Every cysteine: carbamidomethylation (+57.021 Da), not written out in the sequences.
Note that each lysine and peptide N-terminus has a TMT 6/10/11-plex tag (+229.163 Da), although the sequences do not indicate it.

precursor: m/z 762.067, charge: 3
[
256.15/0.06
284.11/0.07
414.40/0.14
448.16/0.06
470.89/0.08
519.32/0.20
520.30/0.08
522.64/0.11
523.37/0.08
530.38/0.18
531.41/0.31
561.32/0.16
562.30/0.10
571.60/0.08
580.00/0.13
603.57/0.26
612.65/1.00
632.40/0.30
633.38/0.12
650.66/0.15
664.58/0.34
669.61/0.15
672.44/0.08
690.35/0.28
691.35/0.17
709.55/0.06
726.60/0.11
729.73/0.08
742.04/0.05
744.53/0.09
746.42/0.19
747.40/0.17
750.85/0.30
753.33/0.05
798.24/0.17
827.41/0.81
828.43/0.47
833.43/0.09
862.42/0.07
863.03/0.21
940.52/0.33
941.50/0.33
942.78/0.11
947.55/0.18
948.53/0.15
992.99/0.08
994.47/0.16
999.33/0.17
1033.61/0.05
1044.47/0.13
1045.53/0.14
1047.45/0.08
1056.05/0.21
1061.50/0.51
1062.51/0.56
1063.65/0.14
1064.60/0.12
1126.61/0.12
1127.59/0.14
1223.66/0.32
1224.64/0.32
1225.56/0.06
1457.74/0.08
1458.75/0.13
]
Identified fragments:
  612.65 y9++
  827.41 y6
  1061.50 b8
  828.43 y6 iso1
  940.52 y7
  1223.66 y9
  531.41 b8++
  632.40 b4
  690.35 y5
  603.57 y9-H2O++
  519.32 b3
  746.42 b5
  947.55 b7
  999.33 b15++
  798.24 b12++
  561.32 y4
  669.61 y10++
  414.40 y6++
  580.00 b9++
  1126.61 y8
  633.38 b4 iso1
  726.60 y11++
  942.78 b14++
  833.43 b6
  729.73 b11++
  520.30 b3 iso1
  1457.74 b11
  470.89 y7++
  992.99 y16++
  672.44 y5-H2O
  862.42 b13++
  448.16 b2
  1033.61 a8
Peptide: AFAINSNNPWLHECLIR, probability 99%
Mods: only the fixed ones
Explained intensity: 59%
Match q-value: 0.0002
Protein's organism: Homo sapiens
Order not shown by the fragments: I16-R17

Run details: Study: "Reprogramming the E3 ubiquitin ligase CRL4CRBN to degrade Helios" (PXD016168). The biological material was derived from Homo sapiens. Digestion enzyme: trypsin. For these measurements the instrument was Orbitrap Fusion Lumos and fragmentation was done by CID. Fragments were measured at unit resolution, so match them within 0.5 m/z.